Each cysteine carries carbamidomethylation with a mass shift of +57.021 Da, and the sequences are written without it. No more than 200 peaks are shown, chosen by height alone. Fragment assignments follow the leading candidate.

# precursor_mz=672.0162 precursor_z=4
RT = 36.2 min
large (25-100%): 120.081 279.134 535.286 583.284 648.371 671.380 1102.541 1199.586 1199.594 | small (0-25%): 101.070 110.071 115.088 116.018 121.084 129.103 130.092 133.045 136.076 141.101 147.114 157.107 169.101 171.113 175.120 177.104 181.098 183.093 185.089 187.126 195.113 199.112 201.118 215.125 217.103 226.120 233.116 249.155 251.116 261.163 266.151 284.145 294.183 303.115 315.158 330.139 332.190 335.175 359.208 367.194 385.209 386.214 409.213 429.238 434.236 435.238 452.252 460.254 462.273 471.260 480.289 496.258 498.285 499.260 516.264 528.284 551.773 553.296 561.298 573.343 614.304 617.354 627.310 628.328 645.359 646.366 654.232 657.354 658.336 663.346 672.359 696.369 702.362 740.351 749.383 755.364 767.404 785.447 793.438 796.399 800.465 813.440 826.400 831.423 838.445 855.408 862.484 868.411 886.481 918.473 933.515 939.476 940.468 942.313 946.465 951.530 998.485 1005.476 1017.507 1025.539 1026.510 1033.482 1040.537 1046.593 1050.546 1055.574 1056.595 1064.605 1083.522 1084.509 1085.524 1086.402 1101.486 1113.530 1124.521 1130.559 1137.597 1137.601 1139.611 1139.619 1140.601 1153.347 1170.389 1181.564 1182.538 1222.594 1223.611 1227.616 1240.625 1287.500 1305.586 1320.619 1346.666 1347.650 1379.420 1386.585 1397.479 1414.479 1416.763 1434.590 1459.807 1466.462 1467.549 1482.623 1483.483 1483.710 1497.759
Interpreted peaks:
immonium Q: 101.070
immonium C(cam): 133.045
immonium Y: 136.076
y1: 175.120
y3: 409.213
y4: 496.258
y5: 583.284
b5: 654.232
y6: 696.369
y7-H2O: 749.383
y7: 767.404
y8: 838.445
b7: 942.313
y9: 998.485
b9: 1170.389
b11: 1414.479
Plausible peptides:
#1 YDTCNCQNNEDCLCAALSSYAR (90%)
Monoisotopic mass: 2684.0360 Da
Matched intensity: 11%
Bonds covered: 12 of 21
Residues whose order the peaks leave open: Y1-N5, C6-Q7, E10-D11, C12-L13, Y20-A21

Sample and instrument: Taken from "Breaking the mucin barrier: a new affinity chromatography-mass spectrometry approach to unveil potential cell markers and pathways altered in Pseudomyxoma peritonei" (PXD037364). The study's record names Homo sapiens and Trypanosoma cruzi cruzi. Mucin homogenised, Con A then albumin/IgG depletion columns, acetone precipitation, EasyPep trypsin digestion; nanoLC on TripleTOF 6600+, pooled DDA runs for spectral library, samples by SWATH DIA. Proteins were subjected to digestion with trypsin. The spectra were recorded on TripleTOF 6600.